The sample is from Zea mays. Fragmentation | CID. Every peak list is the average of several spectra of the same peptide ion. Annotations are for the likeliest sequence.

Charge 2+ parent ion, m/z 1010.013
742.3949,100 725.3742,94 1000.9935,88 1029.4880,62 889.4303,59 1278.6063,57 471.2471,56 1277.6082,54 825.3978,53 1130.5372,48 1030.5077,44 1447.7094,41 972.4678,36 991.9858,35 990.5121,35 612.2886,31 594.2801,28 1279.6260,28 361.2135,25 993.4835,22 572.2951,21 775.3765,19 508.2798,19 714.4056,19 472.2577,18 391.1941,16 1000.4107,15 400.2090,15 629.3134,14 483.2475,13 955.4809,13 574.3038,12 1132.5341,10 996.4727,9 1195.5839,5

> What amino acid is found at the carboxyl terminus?
R, that is, arginine.

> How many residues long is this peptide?
Number of residues: 19.

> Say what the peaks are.
361.2135  y3
400.2090  b4
471.2471  b5
472.2577  b5 M+1
508.2798  y4
572.2951  b6
612.2886  b7-NH3
629.3134  b7
714.4056  a8
725.3742  b8-NH3
742.3949  b8
825.3978  y7
889.4303  y17++
972.4678  y8
990.5121  b10
1000.9935  parent-H2O++
1029.4880  y9
1030.5077  b11-NH3
1130.5372  y10
1277.6082  y11
1278.6063  y11 M+1
1279.6260  y11 M+2
1447.7094  y13

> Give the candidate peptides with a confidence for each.
QLTGATGIFTGFSTEFVSR
Confidence in the match: 0.99